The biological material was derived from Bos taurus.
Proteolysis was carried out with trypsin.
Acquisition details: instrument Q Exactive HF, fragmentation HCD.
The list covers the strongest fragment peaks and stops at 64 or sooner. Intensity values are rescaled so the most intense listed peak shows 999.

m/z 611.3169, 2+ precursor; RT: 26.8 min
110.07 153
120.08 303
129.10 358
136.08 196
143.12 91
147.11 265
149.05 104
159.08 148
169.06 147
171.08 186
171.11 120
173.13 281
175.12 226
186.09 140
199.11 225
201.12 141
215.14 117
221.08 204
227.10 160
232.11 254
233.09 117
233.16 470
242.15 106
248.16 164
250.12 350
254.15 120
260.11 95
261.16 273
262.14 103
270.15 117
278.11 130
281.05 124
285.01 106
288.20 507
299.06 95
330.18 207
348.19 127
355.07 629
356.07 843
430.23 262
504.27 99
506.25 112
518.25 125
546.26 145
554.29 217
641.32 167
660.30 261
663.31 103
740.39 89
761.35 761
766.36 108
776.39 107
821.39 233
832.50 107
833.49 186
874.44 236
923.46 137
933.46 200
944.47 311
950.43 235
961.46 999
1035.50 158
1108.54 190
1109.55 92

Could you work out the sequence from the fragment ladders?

Precursor (2+) at m/z 611.3169: neutral mass 1220.619 Da.

The y series goes from the C-terminus, and its starting value is water plus a proton (19.018):
y1 175.12: +156.10 = R
y(n) 546.26: +371.14 = a stretch of undetermined residues
y(n) 660.30: +114.04 = N
y(n) 761.35: +101.05 = T
y(n) 874.44: +113.09 = L/I
y(n) 961.46: +87.02 = S
y(n) 1108.54: +147.08 = F
How far from the last y ion to MH+? 113.09 = L/I

b ladder from the N-terminus, baseline proton = 1.007:
b2 261.16: +260.15 = a gap, perhaps F + L/I
b3 348.19: +87.03 = S

Together the steps give LFSLTN[gap 371.14]R, with each open stretch written as its mass. Read L as L or I.

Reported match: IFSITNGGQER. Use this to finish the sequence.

371.14 Da is GGQE, whose residues add up to 371.144.
Total: 1220.615 Da calculated, 1220.619 Da from the precursor.

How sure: secure, 99%
Fragment matches: y1 at 175.12, y5 at 546.26, y6 at 660.30, y7 at 761.35, y8 at 874.44, y9 at 961.46, y10 at 1108.54, b2 at 261.16, b3 at 348.19, b3-H2O at 330.18, a2 at 233.16, imm F at 120.08